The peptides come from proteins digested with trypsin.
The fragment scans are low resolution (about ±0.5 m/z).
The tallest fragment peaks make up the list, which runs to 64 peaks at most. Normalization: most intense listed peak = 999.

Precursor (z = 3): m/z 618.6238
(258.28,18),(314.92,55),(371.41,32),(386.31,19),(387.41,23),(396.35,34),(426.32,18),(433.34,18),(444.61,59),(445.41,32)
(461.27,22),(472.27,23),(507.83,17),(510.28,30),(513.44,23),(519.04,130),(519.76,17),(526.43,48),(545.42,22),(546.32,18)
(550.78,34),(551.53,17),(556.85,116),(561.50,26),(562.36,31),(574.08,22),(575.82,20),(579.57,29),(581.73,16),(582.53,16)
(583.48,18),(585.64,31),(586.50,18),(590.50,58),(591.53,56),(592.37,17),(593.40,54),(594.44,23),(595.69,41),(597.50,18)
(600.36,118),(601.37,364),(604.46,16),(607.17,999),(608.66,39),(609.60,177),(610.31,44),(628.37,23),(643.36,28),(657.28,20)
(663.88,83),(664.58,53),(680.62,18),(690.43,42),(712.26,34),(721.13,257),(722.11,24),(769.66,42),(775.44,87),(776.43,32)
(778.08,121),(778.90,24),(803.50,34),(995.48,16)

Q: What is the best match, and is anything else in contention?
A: {"EGLNNM(+15.99)QYFISTHGAR": "99%"}

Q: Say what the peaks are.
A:
b5-H2O 510.28
y13+++ 519.04
y9++ 526.43
y14+++ 556.85
y10++ 590.50
y6-H2O 610.31
y6 628.37
y11++ 663.88
y12++ 721.13
a7 775.44
y13++ 778.08
b7 803.50

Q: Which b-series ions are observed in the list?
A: b7.